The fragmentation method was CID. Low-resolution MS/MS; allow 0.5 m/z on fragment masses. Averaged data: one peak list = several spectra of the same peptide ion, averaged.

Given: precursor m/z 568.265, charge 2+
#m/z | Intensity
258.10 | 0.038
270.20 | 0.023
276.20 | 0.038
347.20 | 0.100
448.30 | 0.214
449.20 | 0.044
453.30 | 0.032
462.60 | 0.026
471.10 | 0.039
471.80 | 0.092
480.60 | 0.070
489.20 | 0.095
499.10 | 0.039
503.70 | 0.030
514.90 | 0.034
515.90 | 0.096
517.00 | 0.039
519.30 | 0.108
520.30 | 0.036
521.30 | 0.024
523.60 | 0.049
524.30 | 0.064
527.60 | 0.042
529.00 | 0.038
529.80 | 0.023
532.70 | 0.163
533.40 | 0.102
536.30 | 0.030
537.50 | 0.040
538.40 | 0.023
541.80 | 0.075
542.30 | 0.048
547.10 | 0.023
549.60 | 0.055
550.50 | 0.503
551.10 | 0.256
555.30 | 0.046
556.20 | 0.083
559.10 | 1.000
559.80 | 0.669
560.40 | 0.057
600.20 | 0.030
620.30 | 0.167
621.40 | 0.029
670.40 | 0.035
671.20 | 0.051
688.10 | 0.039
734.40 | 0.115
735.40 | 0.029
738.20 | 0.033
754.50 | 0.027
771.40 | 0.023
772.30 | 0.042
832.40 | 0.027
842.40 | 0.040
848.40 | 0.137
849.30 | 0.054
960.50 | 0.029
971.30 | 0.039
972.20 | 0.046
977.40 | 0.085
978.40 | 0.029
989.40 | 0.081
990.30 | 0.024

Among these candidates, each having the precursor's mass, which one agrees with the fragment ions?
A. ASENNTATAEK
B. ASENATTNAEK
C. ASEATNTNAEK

Choose A, ASENNTATAEK.

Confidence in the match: very strong
Assignments: 276.20: y2, 347.20: y3, 448.30: y4, 519.30: y5, 620.30: y6, 734.40: y7, 848.40: y8, 977.40: y9, 489.20: y9++, 532.70: y10++, 989.40: b10, 258.10: y2-H2O, 960.50: y9-NH3, 499.10: b5-NH3, 600.20: b6-NH3, 671.20: b7-NH3, 771.40: b8-H2O, 772.30: b8-NH3, 842.40: b9-H2O, 971.30: b10-H2O, 832.40: a9, 559.10: precursor-H2O++, 449.20: y4 isotope, 520.30: y5 isotope, 621.40: y6 isotope, 735.40: y7 isotope, 849.30: y8 isotope, 978.40: y9 isotope, 990.30: b10 isotope